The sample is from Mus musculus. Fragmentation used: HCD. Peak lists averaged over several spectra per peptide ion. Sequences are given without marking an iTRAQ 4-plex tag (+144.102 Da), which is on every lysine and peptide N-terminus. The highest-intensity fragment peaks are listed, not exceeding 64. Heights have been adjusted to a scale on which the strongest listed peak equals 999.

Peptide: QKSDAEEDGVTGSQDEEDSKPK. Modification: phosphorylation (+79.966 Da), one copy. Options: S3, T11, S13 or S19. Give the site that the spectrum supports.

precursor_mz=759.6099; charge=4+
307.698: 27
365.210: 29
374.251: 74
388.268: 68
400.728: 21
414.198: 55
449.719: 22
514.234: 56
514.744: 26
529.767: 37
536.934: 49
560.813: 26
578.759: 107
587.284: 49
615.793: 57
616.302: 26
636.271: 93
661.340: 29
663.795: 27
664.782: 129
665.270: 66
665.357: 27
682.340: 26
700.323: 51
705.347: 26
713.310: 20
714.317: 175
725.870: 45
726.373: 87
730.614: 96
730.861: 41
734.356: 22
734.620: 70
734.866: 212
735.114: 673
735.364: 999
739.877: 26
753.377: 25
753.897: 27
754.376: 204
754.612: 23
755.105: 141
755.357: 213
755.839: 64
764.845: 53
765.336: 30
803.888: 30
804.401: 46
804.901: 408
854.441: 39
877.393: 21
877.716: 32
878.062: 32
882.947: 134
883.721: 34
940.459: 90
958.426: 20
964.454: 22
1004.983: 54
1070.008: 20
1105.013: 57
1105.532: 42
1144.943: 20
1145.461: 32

The ion evidence from b10^2+ at 714.317, y12^2+ at 804.901 and y14^2+ at 882.947 matches a modified S3 and not a modification on T11. Modification at S3 explains b10^2+ at 714.317, y11^2+ at 754.376 and y12^2+ at 804.901; modification at S13 does not. Judged by b10^2+ at 714.317, y11^2+ at 754.376 and y12^2+ at 804.901, the fit is to S3 and not to S19. Result: site S3, QKS[+79.9663]DAEEDGVTGSQDEEDSKPK.

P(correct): 0.99
Marked peaks: b3-98^2+ 307.698 | b4-98^2+ 365.210 | y4^2+ 374.251 | y2 388.268 | b5-98^2+ 400.728 | b4^2+ 414.198 | b5^2+ 449.719 | b6^2+ 514.234 | b6^2+ 13C 514.744 | b7-98^2+ 529.767 | y12^3+ 536.934 | y7^2+ 560.813 | b7^2+ 578.759 | b8-98^2+ 587.284 | b9-98^2+ 615.793 | b9-98^2+ 13C 616.302 | b8^2+ 636.271 | b9^2+ 664.782 | y9^2+ 682.340 | b10^2+ 714.317 | y10^2+ 725.870 | precursor-98^4+ 735.114 | precursor-98^4+ 13C 735.364 | y11^2+ 754.376 | precursor-18^4+ 755.105 | precursor-17^4+ 755.357 | b11-18^2+ 755.839 | b11^2+ 764.845 | b11^2+ 13C 765.336 | y12^2+ 804.901 | y13^2+ 854.441 | y14^2+ 882.947 | y15^2+ 940.459 | b15^2+ 958.426 | y16^2+ 1004.983 | y18^2+ 1105.013 | y18^2+ 13C 1105.532 | b18^2+ 1144.943 | b18^2+ 13C 1145.461